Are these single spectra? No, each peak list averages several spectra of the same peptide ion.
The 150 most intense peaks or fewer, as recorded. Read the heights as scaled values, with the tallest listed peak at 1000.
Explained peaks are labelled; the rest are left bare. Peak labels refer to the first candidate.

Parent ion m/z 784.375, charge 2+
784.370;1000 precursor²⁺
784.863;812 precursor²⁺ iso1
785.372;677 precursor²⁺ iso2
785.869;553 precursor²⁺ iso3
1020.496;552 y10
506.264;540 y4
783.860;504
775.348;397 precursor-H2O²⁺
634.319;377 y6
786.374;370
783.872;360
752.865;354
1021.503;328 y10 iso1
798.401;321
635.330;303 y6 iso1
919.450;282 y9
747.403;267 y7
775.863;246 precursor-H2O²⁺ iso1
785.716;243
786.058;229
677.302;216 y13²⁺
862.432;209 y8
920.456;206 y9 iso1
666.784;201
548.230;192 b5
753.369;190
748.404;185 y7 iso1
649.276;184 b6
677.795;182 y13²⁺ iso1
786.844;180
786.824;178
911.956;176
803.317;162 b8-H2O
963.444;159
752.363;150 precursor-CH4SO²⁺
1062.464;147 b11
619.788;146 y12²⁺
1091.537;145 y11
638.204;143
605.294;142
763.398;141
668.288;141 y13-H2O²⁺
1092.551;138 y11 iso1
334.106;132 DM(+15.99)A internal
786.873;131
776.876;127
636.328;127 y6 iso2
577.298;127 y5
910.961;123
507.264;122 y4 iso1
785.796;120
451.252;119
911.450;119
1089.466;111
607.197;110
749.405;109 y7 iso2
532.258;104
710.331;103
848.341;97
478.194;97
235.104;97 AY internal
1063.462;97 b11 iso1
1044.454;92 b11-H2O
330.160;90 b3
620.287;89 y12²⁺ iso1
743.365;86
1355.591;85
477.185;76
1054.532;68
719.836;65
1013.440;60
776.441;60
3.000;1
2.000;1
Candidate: TLDM(+15.99)ATGDLGAPAYR, 0.99
Modifications: oxidation on M4 | Chemical formula: C66H106N18O24S | Cleavages seen: 10 of 14 | Residues the ladder does not order: T1-L2, P12-R15

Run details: Sample species: Zea mays. The peptide ions were fragmented by CID.